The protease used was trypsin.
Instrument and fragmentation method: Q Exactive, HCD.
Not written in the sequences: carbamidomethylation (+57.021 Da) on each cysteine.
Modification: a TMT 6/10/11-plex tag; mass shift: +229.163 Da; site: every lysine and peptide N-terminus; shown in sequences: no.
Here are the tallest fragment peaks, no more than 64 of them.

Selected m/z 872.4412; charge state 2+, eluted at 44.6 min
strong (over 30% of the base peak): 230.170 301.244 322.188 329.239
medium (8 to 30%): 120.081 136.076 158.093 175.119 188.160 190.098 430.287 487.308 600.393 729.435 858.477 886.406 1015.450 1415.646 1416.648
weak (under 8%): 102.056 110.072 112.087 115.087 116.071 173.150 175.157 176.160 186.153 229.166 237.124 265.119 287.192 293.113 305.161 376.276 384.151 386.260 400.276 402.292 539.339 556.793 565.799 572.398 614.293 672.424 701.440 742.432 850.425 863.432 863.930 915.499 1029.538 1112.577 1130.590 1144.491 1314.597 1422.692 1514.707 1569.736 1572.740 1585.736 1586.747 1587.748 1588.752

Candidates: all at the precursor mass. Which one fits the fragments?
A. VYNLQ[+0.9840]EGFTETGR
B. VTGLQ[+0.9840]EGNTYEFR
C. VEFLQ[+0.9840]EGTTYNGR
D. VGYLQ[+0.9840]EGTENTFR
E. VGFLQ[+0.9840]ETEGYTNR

(B)
Looking at matched b and y ions, we get 4 for A, 18 for B, 4 for C, 7 for D and 5 for E.

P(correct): 0.99
Interpreted peaks: E immonium (102.06), R-17 immonium (112.09), F immonium (120.08), Y immonium (136.08), y1-17 (158.09), y1 (175.12), tag ion (230.17), internal TY-28 (237.12), internal TY (265.12), internal YE (293.11), a1 (301.24), y2-17 (305.16), y2 (322.19), b1 (329.24), a2 (402.29), b2 (430.29), b3 (487.31), a4 (572.40), b4 (600.39), y4 (614.29), a5 (701.44), b5 (729.44), b6 (858.48), precursor-18^2 (863.43), precursor-17^2 (863.93), y7 (886.41), b7 (915.50), y8 (1015.45), b8 (1029.54), b9-18 (1112.58), b9 (1130.59), y9 (1144.49), y11 (1314.60), y12 (1415.65), y12 M+1 (1416.65), b11 (1422.69)